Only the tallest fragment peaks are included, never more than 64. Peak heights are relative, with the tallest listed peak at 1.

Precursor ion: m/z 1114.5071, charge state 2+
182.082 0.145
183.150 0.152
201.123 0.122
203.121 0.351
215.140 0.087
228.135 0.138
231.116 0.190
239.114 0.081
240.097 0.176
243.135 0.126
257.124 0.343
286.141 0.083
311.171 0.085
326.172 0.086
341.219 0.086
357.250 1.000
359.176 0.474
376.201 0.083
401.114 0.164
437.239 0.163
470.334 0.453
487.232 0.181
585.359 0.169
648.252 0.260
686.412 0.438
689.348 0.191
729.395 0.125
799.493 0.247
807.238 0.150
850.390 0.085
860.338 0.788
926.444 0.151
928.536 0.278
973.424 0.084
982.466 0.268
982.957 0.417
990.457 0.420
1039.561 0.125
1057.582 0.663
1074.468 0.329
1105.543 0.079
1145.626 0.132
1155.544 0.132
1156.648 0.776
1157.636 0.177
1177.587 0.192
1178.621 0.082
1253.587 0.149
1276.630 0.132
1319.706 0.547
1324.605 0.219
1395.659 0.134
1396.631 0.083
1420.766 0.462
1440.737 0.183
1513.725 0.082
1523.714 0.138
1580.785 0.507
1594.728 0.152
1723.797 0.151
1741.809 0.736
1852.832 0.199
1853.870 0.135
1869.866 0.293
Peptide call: MVQQ[Deamidated]C[Carbamidomethyl]C[Carbamidomethyl]TYVEEITDLPIK (fair, 80%); else MVQQC[Carbamidomethyl]C[Carbamidomethyl]TYVEEITDLPIK at M+1 (speculative, 10%)
Deamidation and a 13C precursor both add about 1 Da.
Protein: 26S proteasome non-ATPase regulatory subunit 12 (PSMD12, O00232) | Protein's organism: Homo sapiens
Fragment annotation (best match):
y3: 357.25
y10: 1156.65
y9: 1057.58
y11: 1319.71
y13: 1580.79
b3: 359.18
y12: 1420.77
y4: 470.33
y6: 686.41
y16-H2O++: 990.46
a2: 203.12
y15: 1869.87
y8: 928.54
b5: 648.25
y7: 799.49
y15-NH3: 1852.83
b2: 231.12
y5: 585.36
y14-NH3: 1723.80
internal VQ: 228.14
internal EI: 243.14
y9-H2O: 1039.56
internal IT: 215.14
internal DLP: 326.17

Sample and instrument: The sample originates from Homo sapiens. Sample conditions: run type: fraction series; material: cell lysate tryptic digest; method: 2D SCX-RP UHPLC-MS/MS, long gradients; fraction: SCX 10 mM salt step. Cleaved with trypsin. Fragmentation used: HCD.